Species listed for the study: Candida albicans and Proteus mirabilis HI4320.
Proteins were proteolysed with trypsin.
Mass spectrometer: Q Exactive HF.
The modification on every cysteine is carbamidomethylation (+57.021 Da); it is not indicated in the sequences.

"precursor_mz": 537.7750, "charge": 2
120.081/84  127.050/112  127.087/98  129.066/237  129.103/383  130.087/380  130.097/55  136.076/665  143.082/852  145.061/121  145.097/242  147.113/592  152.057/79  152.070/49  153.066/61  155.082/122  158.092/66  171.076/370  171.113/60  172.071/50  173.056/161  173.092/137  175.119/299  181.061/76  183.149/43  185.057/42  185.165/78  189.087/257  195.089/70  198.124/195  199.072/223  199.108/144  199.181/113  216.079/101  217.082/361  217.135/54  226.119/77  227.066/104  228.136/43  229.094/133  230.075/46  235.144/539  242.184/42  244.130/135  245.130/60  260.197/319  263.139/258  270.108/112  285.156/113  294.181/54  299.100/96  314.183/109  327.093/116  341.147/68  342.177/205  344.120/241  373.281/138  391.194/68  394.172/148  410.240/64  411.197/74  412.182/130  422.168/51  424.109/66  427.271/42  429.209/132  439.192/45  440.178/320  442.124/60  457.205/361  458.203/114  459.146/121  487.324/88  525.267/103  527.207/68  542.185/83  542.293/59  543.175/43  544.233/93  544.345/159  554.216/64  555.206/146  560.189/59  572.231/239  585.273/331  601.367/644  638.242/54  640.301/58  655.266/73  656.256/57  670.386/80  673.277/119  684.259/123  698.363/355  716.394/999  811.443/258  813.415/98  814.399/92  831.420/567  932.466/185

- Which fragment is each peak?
  147.113 → y1+
260.197 → y2+
373.281 → y3+
487.324 → y4+
544.345 → y5+
601.367 → y6+
716.394 → y7+
831.420 → y8+
932.466 → y9+
143.082 → b2+
244.130 → b3+
129.103 → y1-H2O+
130.087 → y1-NH3+
813.415 → y8-H2O+
814.399 → y8-NH3+
226.119 → b3-H2O+
341.147 → b4-H2O+
684.259 → b8-H2O+
229.094 → int(GGN)
230.075 → int(N(+0.98)GG)
285.156 → int(GNL)
342.177 → int(GGNL)
344.120 → int(N(+0.98)GGN)

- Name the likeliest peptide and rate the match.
  AATDN(+0.98)GGNLIK 99%

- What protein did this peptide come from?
  ATP synthase gamma chain (atpG, B4F0E6, Proteus mirabilis), residues 249 to 259.

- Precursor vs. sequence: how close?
  The calculated m/z equals 537.7749; accordingly, the error equals +0.1 ppm.

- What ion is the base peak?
  m/z: 716.394 | Ion: y7+ | Description: the last 7 residues (NGGNLIK), charge 1+

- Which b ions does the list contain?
  b2 and b3.